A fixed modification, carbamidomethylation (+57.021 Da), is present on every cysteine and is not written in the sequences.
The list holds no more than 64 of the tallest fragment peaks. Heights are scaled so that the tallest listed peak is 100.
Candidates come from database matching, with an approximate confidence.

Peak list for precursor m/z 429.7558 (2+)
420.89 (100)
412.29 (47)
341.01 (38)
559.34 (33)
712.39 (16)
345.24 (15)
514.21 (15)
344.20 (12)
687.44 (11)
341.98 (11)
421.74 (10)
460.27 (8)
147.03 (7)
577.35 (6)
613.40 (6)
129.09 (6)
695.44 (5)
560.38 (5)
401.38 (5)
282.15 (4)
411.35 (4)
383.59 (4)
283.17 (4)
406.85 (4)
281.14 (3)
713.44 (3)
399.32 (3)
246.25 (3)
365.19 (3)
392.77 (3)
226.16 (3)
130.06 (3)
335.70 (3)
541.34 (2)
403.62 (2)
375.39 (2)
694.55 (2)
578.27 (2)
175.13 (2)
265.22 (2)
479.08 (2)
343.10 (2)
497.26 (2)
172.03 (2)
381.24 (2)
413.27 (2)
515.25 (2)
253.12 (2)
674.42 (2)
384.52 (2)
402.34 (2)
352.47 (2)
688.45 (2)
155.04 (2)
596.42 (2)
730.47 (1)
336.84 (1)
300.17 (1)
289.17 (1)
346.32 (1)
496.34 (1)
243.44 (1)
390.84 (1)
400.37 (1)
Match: GNKVDVVK
Probability: 99%
Modified residues: none
Calculated mass: 857.4971 Da
Precursor error: -0.0 ppm
Cleavages seen: 7 of 7
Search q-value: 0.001
Species: Bacillus subtilis
Marked peaks:
  129.09 y1-H2O
  147.03 y1
  246.25 y2
  282.15 b3-H2O
  344.20 y6^2
  345.24 y3
  399.32 b4
  401.38 y7^2
  420.89 precursor-H2O^2
  460.27 y4
  497.26 b5-NH3
  514.21 b5
  515.25 b5 isotope
  541.34 y5-H2O
  559.34 y5
  560.38 y5 isotope
  613.40 b6
  687.44 y6
  688.45 y6 isotope
  695.44 b7-NH3
  712.39 b7
  713.44 b7 isotope

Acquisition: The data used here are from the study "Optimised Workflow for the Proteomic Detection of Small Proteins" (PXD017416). This one is from Bacillus subtilis subsp. subtilis str. 168. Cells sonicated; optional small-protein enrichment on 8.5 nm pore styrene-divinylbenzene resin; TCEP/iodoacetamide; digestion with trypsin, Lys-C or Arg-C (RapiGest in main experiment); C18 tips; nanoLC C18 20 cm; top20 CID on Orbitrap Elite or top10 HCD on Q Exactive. Experimental condition: strain: 168 trp+; material: cells; extract: trypsin digest; method: LTQ Orbitrap Elite, CID. The protein sample was treated with trypsin for digestion. Ions fragmented via CID. Fragments were measured at unit resolution, so match them within 0.5 m/z.